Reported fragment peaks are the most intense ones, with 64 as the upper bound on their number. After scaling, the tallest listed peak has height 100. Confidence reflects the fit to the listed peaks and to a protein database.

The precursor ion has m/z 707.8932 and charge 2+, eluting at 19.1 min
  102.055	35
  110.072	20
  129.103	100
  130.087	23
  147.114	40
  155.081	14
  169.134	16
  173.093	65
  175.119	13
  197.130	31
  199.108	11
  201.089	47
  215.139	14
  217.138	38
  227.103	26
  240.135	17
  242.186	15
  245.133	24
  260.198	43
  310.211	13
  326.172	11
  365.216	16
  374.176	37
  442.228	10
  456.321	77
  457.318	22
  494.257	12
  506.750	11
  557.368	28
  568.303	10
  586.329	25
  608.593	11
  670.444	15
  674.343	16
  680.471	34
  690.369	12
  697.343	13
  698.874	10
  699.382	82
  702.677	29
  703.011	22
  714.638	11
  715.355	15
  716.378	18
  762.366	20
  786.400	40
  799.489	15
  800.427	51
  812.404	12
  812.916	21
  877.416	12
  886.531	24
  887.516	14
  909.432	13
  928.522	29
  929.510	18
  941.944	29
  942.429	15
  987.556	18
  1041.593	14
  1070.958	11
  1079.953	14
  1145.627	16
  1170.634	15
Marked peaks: 175.119 -> y1, 699.382 -> y6, 800.427 -> y7, 928.522 -> y8, 1041.593 -> y9, 1170.634 -> y10, 245.133 -> b2, 374.176 -> b3, 217.138 -> a2, 102.055 -> imm E
Sequence: MIELKTPGQIER, 99%
PTMs: none
Calculated monoisotopic mass: 1413.7650 Da
Error: +4.8 ppm
Matched intensity: 22%
Bond coverage: 6 of 11
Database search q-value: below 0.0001
Species: Acididesulfobacillus acetoxydans
Measured neutral mass: 1413.772 Da

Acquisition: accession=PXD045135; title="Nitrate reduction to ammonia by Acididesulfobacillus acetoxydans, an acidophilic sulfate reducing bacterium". The sample analysed here came from Acididesulfobacillus acetoxydans. Sample conditions: strain: DSM 29876; material: cells; medium: anoxic basal medium with glycerol and yeast extract; time: mid-exponential phase; treatment: nitrate as electron acceptor (20 mM nitrate). Digestion of the proteins employed trypsin. Mass spectrometer Orbitrap Exploris 480, fragmentation HCD.